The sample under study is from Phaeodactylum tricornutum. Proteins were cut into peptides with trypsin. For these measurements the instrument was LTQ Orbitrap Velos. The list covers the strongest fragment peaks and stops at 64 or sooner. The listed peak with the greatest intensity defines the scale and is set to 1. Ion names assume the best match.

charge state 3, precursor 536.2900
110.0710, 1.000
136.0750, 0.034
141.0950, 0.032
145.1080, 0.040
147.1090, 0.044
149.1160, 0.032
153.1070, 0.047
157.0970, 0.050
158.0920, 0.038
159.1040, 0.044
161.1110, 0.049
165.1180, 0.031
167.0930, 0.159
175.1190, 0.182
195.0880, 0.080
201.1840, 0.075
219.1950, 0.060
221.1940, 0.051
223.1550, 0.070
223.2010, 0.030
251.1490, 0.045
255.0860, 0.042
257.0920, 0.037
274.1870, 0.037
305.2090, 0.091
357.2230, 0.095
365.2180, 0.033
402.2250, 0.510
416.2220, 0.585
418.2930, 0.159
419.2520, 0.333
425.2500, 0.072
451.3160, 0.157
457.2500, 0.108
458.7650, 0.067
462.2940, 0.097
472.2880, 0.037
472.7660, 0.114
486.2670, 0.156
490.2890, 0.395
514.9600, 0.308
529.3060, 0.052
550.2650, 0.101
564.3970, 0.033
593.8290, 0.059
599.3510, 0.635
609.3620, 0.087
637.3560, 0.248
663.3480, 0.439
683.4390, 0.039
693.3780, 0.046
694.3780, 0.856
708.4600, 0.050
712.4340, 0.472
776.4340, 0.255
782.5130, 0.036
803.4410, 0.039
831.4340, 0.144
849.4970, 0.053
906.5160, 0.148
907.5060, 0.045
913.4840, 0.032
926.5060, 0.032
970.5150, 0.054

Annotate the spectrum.
imm(H) 110.0710 | y1-NH3+ 158.0920 | int(GH-CO) 167.0930 | y1+ 175.1190 | int(GH) 195.0880 | int(HI-CO) 223.1550 | int(HI) 251.1490 | y2+ 274.1870 | y3-CH4SO+ 357.2230 | b5++ 416.2220 | b1+ 419.2520 | y7-CH4SO++ 425.2500 | y7++ 457.2500 | a2+ 462.2940 | b2-H2O+ 472.2880 | b6++ 472.7660 | y4-CH4SO+ 486.2670 | b2+ 490.2890 | p-CH4SO+++ 514.9600 | b7++ 529.3060 | y4+ 550.2650 | b8++ 593.8290 | y5-CH4SO+ 599.3510 | a3+ 609.3620 | b3+ 637.3560 | y5+ 663.3480 | b4+ 694.3780 | y6-CH4SO+ 712.4340 | y6+ 776.4340 | a5+ 803.4410 | b5+ 831.4340 | y7-CH4SO+ 849.4970 | y8-CH4SO+ 906.5160 | y7+ 913.4840 | b6-H2O+ 926.5060 | y8+ 970.5150

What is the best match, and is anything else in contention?
(itraq8)-NAFGHILEM(ox)VR (secure)